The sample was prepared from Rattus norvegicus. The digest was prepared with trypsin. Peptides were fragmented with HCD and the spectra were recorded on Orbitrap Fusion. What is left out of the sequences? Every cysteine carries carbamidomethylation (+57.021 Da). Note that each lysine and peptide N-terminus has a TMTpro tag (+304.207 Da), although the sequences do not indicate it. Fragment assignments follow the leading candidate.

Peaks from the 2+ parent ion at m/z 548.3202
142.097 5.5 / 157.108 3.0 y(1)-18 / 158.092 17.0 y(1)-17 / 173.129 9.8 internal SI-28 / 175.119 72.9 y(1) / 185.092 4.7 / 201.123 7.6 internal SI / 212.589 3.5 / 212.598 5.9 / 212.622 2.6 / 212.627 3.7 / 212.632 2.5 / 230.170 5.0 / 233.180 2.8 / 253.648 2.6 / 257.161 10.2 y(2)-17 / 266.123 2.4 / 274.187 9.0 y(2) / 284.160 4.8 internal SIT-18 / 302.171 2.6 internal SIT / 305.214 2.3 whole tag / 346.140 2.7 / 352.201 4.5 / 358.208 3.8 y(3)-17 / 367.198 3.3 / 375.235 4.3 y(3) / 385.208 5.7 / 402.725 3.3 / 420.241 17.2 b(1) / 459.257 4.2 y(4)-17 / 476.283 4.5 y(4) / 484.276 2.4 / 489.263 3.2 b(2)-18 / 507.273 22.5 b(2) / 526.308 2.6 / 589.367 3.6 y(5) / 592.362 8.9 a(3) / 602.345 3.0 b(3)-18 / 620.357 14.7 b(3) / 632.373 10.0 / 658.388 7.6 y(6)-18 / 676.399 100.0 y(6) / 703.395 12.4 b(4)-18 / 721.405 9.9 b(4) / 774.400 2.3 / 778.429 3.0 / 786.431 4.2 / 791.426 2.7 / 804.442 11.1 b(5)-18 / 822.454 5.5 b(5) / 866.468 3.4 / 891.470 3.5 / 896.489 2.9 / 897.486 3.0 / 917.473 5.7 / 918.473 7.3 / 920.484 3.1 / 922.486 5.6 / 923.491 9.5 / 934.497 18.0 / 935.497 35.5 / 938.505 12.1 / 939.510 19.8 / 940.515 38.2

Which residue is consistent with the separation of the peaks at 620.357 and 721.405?
The observed gap, 101.048, agrees with the residue mass of threonine (T), 101.048.

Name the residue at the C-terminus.
Arginine, i.e. R.

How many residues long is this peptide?
7 amino acid residues.

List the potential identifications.
DSITTVR
Confidence: 99%

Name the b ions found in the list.
b1, b2, b3, b4 and b5.

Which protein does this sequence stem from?
WAS/WASL interacting protein family, member 2 (Wipf2, D3ZUD3), residues 384 to 390; it is shared, with other genes numbering 1.

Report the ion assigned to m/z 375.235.
m/z 375.235, ion y(3), the last 3 residues (TVR), charge 1+.

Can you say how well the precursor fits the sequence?
m/z calculated: 548.3201. Resulting error: +0.2 ppm.